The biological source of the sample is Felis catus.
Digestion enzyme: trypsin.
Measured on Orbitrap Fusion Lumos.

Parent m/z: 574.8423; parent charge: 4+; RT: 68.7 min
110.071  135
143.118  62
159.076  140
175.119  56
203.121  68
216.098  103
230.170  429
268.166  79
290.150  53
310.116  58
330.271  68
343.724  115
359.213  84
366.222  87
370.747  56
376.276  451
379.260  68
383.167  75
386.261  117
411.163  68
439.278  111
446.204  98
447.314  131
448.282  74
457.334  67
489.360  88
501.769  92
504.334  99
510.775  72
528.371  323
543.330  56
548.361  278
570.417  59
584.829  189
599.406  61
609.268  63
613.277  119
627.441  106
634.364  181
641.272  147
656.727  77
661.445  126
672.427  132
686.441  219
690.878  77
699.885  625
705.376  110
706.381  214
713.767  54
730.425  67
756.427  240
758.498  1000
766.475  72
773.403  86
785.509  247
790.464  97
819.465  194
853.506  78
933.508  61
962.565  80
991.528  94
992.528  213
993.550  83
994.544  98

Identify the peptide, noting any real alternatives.
SAGIK[+229.1629]VIMVTGDHPITAK[+229.1629]
Assignment confidence: 99%
Competing matches: none

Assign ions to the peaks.
Imm-H 110.071
b2 159.076
b3 216.098
tag ion 230.170
GDH internal 310.116
b5^2+ 343.724
y5-H2O^2+ 370.747
y1 376.276
TGDH internal 411.163
y6-H2O^2+ 439.278
y2 447.314
y6^2+ 448.282
K[+229.1629]V internal 457.334
GIK[+229.1629] internal 528.371
y3 548.361
IK[+229.1629]V internal 570.417
y9^2+ 584.829
AGIK[+229.1629] internal 599.406
GIK[+229.1629]V internal 627.441
y10^2+ 634.364
y14^3+ 656.727
y4 661.445
b5 686.441
y11-H2O^2+ 690.878
y11^2+ 699.885
y12^2+ 756.427
y5 758.498
b6 785.509
y7-NH3 993.550

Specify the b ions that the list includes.
b2, b3, b5 and b6.

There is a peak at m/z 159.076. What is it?
The peak at m/z 159.076 is assigned to b2, which represents the first 2 residues (SA), charge 1+.